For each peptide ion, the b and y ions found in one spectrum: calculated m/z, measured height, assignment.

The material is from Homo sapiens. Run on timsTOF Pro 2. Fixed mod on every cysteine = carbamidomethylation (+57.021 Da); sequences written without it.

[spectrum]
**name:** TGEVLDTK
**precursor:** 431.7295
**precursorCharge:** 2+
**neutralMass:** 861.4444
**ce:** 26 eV
peak(248.160, 27) = y2
peak(288.119, 95) = b3
peak(363.187, 53) = y3
peak(387.187, 40) = b4
peak(476.271, 56) = y4
peak(500.271, 26) = b5
peak(575.340, 73) = y5
peak(615.298, 11) = b6
peak(704.383, 67) = y6
peak(716.346, 18) = b7
peak(761.404, 100) = y7

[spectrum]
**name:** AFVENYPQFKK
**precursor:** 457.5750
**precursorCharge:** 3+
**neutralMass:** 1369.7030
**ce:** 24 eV
peak(219.113, 8) = b2
peak(275.208, 21) = y2
peak(318.181, 12) = b3
peak(324.197, 23) = y5^2+
peak(405.729, 22) = y6^2+
peak(422.276, 11) = y3
peak(447.224, 12) = b4
peak(462.751, 21) = y7^2+
peak(527.272, 23) = y8^2+
peak(550.335, 23) = y4
peak(576.806, 100) = y9^2+
peak(647.388, 44) = y5
peak(650.340, 30) = y10^2+
peak(724.330, 18) = b6
peak(810.451, 15) = y6
peak(924.494, 34) = y7
peak(1053.536, 9) = y8
peak(1152.605, 3) = y9

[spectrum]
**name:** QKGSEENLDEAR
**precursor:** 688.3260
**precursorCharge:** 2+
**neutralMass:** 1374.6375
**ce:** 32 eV
peak(246.156, 48) = y2
peak(257.161, 39) = b2
peak(375.199, 74) = y3
peak(490.226, 53) = y4
peak(530.257, 75) = b5
peak(603.310, 25) = y5
peak(659.299, 100) = b6
peak(717.353, 29) = y6
peak(846.395, 63) = y7
peak(975.438, 62) = y8
peak(1001.453, 46) = b9
peak(1062.470, 24) = y9
peak(1119.491, 56) = y10
peak(1130.496, 21) = b10

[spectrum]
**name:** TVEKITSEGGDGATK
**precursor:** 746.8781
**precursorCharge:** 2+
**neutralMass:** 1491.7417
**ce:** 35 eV
peak(248.160, 41) = y2
peak(319.198, 25) = y3
peak(330.166, 15) = b3
peak(376.219, 52) = y4
peak(458.261, 28) = b4
peak(491.246, 14) = y5
peak(548.267, 16) = y6
peak(571.345, 63) = b5
peak(605.289, 69) = y7
peak(672.393, 41) = b6
peak(734.332, 22) = y8
peak(759.425, 23) = b7
peak(821.364, 52) = y9
peak(888.467, 48) = b8
peak(922.411, 100) = y10
peak(945.489, 10) = b9
peak(1035.495, 55) = y11
peak(1117.537, 19) = b11
peak(1163.590, 9) = y12
peak(1245.596, 22) = b13
peak(1292.633, 21) = y13

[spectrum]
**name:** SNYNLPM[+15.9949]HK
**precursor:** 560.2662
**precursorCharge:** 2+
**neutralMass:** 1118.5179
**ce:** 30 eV
peak(284.172, 21) = y2
peak(365.146, 9) = b3
peak(431.207, 11) = y3
peak(479.188, 21) = b4
peak(528.260, 100) = y4
peak(592.273, 15) = b5
peak(641.344, 25) = y5
peak(689.325, 7) = b6
peak(755.387, 32) = y6
peak(836.361, 3) = b7
peak(918.450, 22) = y7
peak(973.420, 4) = b8
peak(1032.493, 6) = y8

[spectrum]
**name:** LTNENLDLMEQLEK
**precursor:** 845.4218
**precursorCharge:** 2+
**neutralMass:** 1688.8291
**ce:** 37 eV
peak(329.182, 61) = b3
peak(389.239, 39) = y3
peak(458.225, 46) = b4
peak(517.298, 42) = y4
peak(572.267, 62) = b5
peak(646.341, 35) = y5
peak(685.352, 100) = b6
peak(777.381, 42) = y6
peak(800.378, 52) = b7
peak(890.465, 62) = y7
peak(913.463, 22) = b8
peak(1005.492, 77) = y8
peak(1044.503, 57) = b9
peak(1118.576, 30) = y9
peak(1173.546, 41) = b10
peak(1232.619, 32) = y10
peak(1301.604, 32) = b11
peak(1543.731, 34) = b13

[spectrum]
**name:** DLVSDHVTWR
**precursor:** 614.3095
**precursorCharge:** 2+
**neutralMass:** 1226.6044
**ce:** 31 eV
peak(229.118, 39) = b2
peak(328.187, 43) = b3
peak(361.198, 34) = y2
peak(415.219, 66) = b4
peak(462.246, 31) = y3
peak(530.246, 25) = b5
peak(561.314, 36) = y4
peak(667.305, 35) = b6
peak(698.373, 43) = y5
peak(766.373, 48) = b7
peak(813.400, 25) = y6
peak(867.421, 24) = b8
peak(900.432, 100) = y7
peak(999.501, 60) = y8
peak(1053.500, 12) = b9
peak(1112.585, 6) = y9

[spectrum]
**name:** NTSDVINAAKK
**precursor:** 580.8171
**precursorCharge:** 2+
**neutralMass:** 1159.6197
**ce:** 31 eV
peak(216.098, 100) = b2
peak(275.208, 85) = y2
peak(303.130, 50) = b3
peak(417.282, 32) = y4
peak(418.157, 37) = b4
peak(517.225, 29) = b5
peak(531.325, 86) = y5
peak(630.309, 29) = b6
peak(644.409, 85) = y6
peak(743.477, 36) = y7
peak(744.352, 8) = b7
peak(858.504, 79) = y8
peak(945.536, 63) = y9
peak(1046.584, 25) = y10

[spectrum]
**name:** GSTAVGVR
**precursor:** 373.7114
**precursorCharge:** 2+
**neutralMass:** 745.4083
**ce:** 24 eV
peak(274.187, 9) = y2
peak(317.146, 13) = b4
peak(331.209, 39) = y3
peak(430.277, 100) = y4
peak(473.235, 13) = b6
peak(501.314, 70) = y5
peak(602.362, 59) = y6
peak(689.394, 5) = y7

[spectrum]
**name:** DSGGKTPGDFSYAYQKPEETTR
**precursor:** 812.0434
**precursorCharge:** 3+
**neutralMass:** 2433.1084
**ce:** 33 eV
peak(506.257, 49) = y4
peak(525.230, 69) = b11^2+
peak(546.252, 73) = b6
peak(606.762, 100) = b12^2+
peak(635.299, 48) = y5
peak(642.281, 44) = b13^2+
peak(732.352, 26) = y6
peak(860.447, 56) = y7
peak(944.939, 62) = y16^2+
peak(964.937, 12) = b18^2+
peak(988.506, 11) = y8
peak(1222.606, 26) = y10
peak(1283.554, 27) = b13
peak(1385.670, 11) = y11
peak(1446.617, 24) = b14

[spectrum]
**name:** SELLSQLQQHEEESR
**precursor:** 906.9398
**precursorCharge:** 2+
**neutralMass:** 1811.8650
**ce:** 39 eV
peak(330.166, 93) = b3
peak(391.194, 67) = y3
peak(443.250, 58) = b4
peak(520.236, 33) = y4
peak(530.282, 55) = b5
peak(649.279, 100) = y5
peak(658.341, 40) = b6
peak(771.425, 40) = b7
peak(786.338, 43) = y6
peak(914.396, 52) = y7
peak(1027.542, 18) = b9
peak(1042.455, 29) = y8
peak(1155.539, 33) = y9
peak(1164.601, 41) = b10
peak(1283.597, 17) = y10
peak(1370.630, 22) = y11
peak(1551.729, 21) = b13

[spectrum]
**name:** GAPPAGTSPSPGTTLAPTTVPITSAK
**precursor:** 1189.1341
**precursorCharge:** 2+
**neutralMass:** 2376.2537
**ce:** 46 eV
peak(552.278, 36) = b7
peak(616.366, 91) = y6
peak(639.310, 40) = b8
peak(920.447, 70) = b11
peak(1014.583, 94) = y10
peak(1363.685, 64) = b16
peak(1554.874, 100) = y16
peak(1641.906, 61) = y17

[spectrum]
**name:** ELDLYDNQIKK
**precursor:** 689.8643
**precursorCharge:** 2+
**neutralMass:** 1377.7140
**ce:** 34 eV
peak(358.161, 89) = b3
peak(630.393, 50) = y5
peak(745.420, 35) = y6
peak(749.335, 36) = b6
peak(908.484, 100) = y7
peak(1104.521, 14) = b9
peak(1136.595, 52) = y9

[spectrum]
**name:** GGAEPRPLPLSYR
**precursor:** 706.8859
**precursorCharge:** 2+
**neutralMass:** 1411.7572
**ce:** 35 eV
peak(315.130, 42) = b4
peak(568.284, 63) = b6
peak(635.351, 33) = y5
peak(778.421, 60) = b8
peak(845.488, 100) = y7
peak(988.557, 48) = b10
peak(1238.653, 14) = b12